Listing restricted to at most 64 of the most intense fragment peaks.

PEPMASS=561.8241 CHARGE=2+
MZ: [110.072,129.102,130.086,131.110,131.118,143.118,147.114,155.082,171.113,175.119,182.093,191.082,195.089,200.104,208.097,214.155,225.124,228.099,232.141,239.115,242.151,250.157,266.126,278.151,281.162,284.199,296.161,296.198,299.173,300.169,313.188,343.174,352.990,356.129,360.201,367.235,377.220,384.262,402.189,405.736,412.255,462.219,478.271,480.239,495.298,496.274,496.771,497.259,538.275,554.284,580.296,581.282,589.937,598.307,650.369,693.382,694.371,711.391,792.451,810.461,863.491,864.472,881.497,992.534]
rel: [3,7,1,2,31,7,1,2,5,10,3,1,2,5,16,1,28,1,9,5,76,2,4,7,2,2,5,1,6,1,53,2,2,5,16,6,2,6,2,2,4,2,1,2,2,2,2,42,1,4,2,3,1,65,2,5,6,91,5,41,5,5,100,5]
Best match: LQAVLTHQGR - high, 99%
Molecular formula: C48H83N17O14
Calculated monoisotopic mass: 1121.6305 Da
Error: +2.8 ppm
Matched intensity: 85%
Species: Homo sapiens
Neutral mass: 1121.634 Da
Order taken from the database: L1-Q2
Matched peaks: y_8+ 881.50 | y_6+ 711.39 | b_2+ 242.15 | y_5+ 598.31 | b_3+ 313.19 | y_4+ 497.26 | y_7+ 810.46 | b_2-NH3+ 225.12 | y_3+ 360.20 | y_1+ 175.12 | y_2+ 232.14 | internal-AV-CO 143.12 | internal-QAV 299.17 | a_4+ 384.26 | y_6-NH3+ 694.37 | b_3-NH3+ 296.16 | internal-AV 171.11 | y_9-NH3+ 992.53 | y_8-H2O+ 863.49 | internal-QA 200.10 | y_6-H2O+ 693.38 | y_7-H2O+ 792.45 | internal-TH 239.12 | y_8-NH3+ 864.47 | b_4+ 412.26 | internal-HQ 266.13 | Imm-H 110.07 | y_5-NH3+ 581.28 | y_3-NH3+ 343.17 | internal-AVL 284.20 | y_9-NH3++ 496.77 | y_7++ 405.74 | y_9-H2O++ 496.27 | y_5-H2O+ 580.30 | a_2+ 214.16

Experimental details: Source species: Homo sapiens. Frag. method: HCD.